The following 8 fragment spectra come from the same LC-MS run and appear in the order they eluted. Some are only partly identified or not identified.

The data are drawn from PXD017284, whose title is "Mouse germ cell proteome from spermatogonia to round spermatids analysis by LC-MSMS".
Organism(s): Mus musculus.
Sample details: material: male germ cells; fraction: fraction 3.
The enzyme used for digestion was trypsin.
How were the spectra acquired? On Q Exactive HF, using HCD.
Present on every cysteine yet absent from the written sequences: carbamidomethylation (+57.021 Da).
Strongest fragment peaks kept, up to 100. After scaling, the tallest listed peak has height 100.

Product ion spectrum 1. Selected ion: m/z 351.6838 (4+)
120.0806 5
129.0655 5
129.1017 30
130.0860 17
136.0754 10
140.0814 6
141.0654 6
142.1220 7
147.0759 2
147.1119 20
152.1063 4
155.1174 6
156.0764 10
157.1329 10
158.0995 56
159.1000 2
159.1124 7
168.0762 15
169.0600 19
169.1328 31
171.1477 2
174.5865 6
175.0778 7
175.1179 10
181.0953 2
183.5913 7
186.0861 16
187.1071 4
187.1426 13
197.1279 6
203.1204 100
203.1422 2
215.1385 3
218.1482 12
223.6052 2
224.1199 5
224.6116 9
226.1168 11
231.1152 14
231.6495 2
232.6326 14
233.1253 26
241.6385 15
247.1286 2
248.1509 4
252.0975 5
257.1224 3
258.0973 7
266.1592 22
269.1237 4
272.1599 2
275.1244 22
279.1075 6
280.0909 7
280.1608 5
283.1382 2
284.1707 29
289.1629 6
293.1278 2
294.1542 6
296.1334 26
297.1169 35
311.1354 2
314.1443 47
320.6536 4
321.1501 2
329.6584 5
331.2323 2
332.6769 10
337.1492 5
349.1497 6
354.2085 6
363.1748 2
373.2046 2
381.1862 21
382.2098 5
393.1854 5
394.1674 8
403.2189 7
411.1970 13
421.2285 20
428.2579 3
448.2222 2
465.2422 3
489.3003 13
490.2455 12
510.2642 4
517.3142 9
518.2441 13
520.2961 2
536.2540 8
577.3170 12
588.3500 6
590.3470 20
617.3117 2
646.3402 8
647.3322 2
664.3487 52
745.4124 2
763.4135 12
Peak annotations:
| m/z | ion |
|---|---|
| 664.3487 | y6 |
| 314.1443 | b3 |
| 297.1169 | b3-NH3 |
| 129.1017 | y1-H2O |
| 284.1707 | y2 |
| 296.1334 | b3-H2O |
| 266.1592 | y2-H2O |
| 381.1862 | int. SGVH |
| 147.1119 | y1 |
| 421.2285 | y3 |
| 169.0600 | b2-NH3 |
| 130.0860 | y1-NH3 |
| 186.0861 | b2 |
| 168.0762 | b2-H2O |
| 411.1970 | b4 |
| 763.4135 | y7 |
| 577.3170 | y5 |
| 332.6769 | y6++ |
| 646.3402 | y6-H2O |
| 394.1674 | b4-NH3 |
| 403.2189 | y3-H2O |
| 294.1542 | int. GVH |
| 289.1629 | y5++ |
| 382.2098 | y7++ |
| 393.1854 | b4-H2O |
| 510.2642 | b5 |
| 373.2046 | y7-H2O++ |
| 745.4124 | y7-H2O |
| 283.1382 | int. GQP |
| 520.2961 | y4 |
Best match: QGQPVMVSGVHHK (99%)
Mods: none | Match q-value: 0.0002 | Order taken from the database: Q1-G2

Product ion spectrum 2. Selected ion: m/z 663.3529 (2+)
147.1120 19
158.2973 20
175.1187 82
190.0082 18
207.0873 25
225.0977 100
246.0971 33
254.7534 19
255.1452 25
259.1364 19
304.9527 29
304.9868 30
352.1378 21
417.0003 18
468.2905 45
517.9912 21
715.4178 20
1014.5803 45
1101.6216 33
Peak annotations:
| m/z | ion |
|---|---|
| 225.0977 | b2 |
| 175.1187 | y1 |
| 468.2905 | y4 |
| 1014.5803 | y9 |
| 1101.6216 | y10 |
| 255.1452 | y2-NH3 |
| 207.0873 | b2-H2O |
Best match: HSSPLAHQPVPR (90%)
Mods: none | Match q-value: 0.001 | Order taken from the database: H1-S2, P4-Q8, P9-P11

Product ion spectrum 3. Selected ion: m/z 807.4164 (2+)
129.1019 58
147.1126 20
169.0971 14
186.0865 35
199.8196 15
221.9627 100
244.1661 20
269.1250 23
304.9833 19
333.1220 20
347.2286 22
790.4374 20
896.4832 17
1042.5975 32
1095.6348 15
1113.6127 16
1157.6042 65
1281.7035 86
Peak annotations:
| m/z | ion |
|---|---|
| 1281.7035 | y12 |
| 129.1019 | y1-H2O |
| 186.0865 | b2 |
| 1042.5975 | y9 |
| 269.1250 | b3-CH4SO |
| 333.1220 | b3 |
| 147.1126 | y1 |
| 1113.6127 | y10 |
| 1095.6348 | y10-H2O |
Best match: NAM[Oxidation]PAAPSKDQVQLK (90%)
Mods: oxidation on M3 | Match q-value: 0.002 | Order taken from the database: N1-A2, P4-A5, P7-L14

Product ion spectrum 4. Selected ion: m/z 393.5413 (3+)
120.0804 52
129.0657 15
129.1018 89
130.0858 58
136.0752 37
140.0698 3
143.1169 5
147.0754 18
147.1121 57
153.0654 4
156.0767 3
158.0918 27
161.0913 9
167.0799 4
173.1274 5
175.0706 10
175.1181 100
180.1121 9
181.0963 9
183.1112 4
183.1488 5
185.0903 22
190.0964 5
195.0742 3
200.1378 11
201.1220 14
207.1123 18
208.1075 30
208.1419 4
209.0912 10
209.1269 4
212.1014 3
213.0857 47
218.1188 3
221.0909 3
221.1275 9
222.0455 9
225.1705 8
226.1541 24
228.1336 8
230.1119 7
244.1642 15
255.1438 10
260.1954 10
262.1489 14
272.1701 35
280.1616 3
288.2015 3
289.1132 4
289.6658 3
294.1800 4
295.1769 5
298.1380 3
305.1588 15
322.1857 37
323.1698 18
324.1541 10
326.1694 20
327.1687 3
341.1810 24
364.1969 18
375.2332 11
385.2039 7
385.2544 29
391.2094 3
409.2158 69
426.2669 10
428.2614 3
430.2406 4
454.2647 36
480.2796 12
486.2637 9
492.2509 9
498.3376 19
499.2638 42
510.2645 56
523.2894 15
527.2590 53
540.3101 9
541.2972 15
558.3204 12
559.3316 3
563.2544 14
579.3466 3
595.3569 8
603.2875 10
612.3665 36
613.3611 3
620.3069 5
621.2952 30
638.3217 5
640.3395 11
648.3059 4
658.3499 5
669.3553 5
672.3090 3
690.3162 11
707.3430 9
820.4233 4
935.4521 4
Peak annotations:
| m/z | ion |
|---|---|
| 175.1181 | y1 |
| 409.2158 | y3 |
| 510.2645 | y4 |
| 120.0804 | imm. F |
| 322.1857 | y2 |
| 454.2647 | b4 |
| 621.2952 | y5-NH3 |
| 158.0918 | y1-NH3 |
| 226.1541 | b2 |
| 341.1810 | b3 |
| 326.1694 | int. PDI |
| 323.1698 | b3-H2O |
| 523.2894 | b5-H2O |
| 541.2972 | b5 |
| 305.1588 | y2-NH3 |
| 262.1489 | b5-H2O++ |
| 324.1541 | b3-NH3 |
| 426.2669 | a4 |
| 492.2509 | y4-H2O |
| 707.3430 | y6-H2O |
| 669.3553 | b6 |
| 620.3069 | y5-H2O |
| 638.3217 | y5 |
| 208.1419 | b2-H2O |
| 820.4233 | y7-H2O |
| 209.1269 | b2-NH3 |
| 935.4521 | y8-H2O |
| 391.2094 | y3-H2O |
Best match: KPDISQTSFR (99%)
Mods: none | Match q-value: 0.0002 | Order taken from the database: K1-P2

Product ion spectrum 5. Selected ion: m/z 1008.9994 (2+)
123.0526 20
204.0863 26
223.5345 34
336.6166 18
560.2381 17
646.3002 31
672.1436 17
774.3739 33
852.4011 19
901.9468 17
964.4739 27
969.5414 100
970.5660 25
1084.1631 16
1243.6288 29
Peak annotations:
| m/z | ion |
|---|---|
| 774.3739 | b7 |
| 646.3002 | y6 |
| 1243.6288 | b11 |
| 560.2381 | int. PGMHH |
| 901.9468 | y16++ |
Best match: TLPGMHHPIQMKPADSEK (60%); other (40%)

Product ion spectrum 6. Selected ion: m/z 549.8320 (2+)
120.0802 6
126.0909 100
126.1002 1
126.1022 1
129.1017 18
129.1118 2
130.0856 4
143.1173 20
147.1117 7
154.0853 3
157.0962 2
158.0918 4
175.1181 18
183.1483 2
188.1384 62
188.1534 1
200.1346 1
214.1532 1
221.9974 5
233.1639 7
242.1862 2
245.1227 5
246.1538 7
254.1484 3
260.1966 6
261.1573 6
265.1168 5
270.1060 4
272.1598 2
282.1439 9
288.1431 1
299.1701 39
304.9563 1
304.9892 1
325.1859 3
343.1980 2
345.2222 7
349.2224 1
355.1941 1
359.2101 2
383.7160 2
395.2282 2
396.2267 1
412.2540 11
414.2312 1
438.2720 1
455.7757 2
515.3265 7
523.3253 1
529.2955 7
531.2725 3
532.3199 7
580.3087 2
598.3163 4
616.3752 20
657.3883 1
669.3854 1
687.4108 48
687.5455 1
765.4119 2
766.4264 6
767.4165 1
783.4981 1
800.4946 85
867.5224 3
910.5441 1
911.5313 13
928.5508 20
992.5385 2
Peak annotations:
| m/z | ion |
|---|---|
| 800.4946 | y7 |
| 687.4108 | y6 |
| 299.1701 | b3 |
| 928.5508 | y8 |
| 143.1173 | a2 |
| 175.1181 | y1 |
| 911.5313 | y8-NH3 |
| 412.2540 | b4 |
| 282.1439 | b3-NH3 |
| 158.0918 | y1-NH3 |
| 325.1859 | int. QTL-H2O |
| 455.7757 | y8-H2O++ |
| 395.2282 | b4-NH3 |
| 343.1980 | int. QTL |
| 129.1118 | imm. R |
| 910.5441 | y8-H2O |
Best match: GLQILGQTLR (90%)
Mods: none | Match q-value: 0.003 | Order taken from the database: G1-L2, L5-L9

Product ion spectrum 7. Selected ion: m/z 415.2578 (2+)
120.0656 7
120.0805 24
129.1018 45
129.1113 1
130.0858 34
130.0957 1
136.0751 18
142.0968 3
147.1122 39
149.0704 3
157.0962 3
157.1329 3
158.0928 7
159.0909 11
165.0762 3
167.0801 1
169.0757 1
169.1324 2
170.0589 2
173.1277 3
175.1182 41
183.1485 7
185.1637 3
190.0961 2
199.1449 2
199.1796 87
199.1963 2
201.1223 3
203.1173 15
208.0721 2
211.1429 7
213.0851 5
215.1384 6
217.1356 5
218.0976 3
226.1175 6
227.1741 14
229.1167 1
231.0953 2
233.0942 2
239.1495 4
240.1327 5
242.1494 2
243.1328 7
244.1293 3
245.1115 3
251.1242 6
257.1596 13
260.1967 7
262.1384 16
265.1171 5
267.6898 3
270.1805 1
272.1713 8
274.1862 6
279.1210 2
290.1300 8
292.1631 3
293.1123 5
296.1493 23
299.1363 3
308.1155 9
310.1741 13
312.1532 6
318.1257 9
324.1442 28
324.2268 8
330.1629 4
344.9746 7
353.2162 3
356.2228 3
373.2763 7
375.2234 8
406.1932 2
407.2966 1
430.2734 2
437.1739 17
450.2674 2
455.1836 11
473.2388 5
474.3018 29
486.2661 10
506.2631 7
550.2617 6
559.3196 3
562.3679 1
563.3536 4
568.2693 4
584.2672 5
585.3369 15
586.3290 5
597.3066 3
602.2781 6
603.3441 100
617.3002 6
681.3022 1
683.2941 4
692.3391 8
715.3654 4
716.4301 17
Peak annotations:
| m/z | ion |
|---|---|
| 603.3441 | y5 |
| 199.1796 | a2 |
| 175.1182 | y1 |
| 474.3018 | y4 |
| 716.4301 | y6 |
| 585.3369 | y5-H2O |
| 227.1741 | b2 |
| 257.1596 | y2-NH3 |
| 158.0928 | y1-NH3 |
| 274.1862 | y2 |
| 312.1532 | int. ETV-H2O |
| 330.1629 | int. ETV |
| 129.1113 | imm. R |
Best match: LIETVVR (65%); LLETVVR (30%)
These differ only by I and L, which have the same mass.

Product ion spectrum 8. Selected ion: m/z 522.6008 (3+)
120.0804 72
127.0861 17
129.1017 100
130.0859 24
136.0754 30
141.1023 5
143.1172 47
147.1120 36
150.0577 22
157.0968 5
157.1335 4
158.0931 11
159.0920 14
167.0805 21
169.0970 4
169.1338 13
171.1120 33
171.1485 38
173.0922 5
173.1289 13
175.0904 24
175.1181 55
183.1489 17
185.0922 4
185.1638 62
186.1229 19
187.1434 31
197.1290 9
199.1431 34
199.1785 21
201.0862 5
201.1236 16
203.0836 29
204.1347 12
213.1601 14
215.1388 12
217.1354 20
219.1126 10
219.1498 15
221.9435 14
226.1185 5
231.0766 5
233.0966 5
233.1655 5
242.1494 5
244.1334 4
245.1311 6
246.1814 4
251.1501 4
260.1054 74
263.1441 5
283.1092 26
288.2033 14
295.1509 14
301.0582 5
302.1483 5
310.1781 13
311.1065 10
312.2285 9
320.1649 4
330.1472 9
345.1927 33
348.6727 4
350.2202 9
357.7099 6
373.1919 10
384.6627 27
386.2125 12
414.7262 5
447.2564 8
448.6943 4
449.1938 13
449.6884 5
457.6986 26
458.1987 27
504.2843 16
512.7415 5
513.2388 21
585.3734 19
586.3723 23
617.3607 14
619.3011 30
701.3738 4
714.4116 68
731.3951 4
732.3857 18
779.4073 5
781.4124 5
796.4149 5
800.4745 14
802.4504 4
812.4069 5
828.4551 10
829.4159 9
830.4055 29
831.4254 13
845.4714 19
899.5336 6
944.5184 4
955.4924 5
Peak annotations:
| m/z | ion |
|---|---|
| 714.4116 | y6 |
| 175.1181 | y1 |
| 136.0754 | imm. Y |
| 283.1092 | a2 |
| 504.2843 | y4 |
| 288.2033 | y2 |
| 617.3607 | y5 |
| 449.1938 | b4-H2O |
| 158.0931 | y1-NH3 |
| 311.1065 | b2 |
| 899.5336 | y8 |
| 357.7099 | y6++ |
| 244.1334 | y4-NH3++ |
| 701.3738 | y13-NH3++ |
Best match: M[Oxidation]YGVAEGKPLSELR (99%)
Mods: oxidation on M1 | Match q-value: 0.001 | Order taken from the database: M1-Y2, G3-E6, G7-K8, S11-E12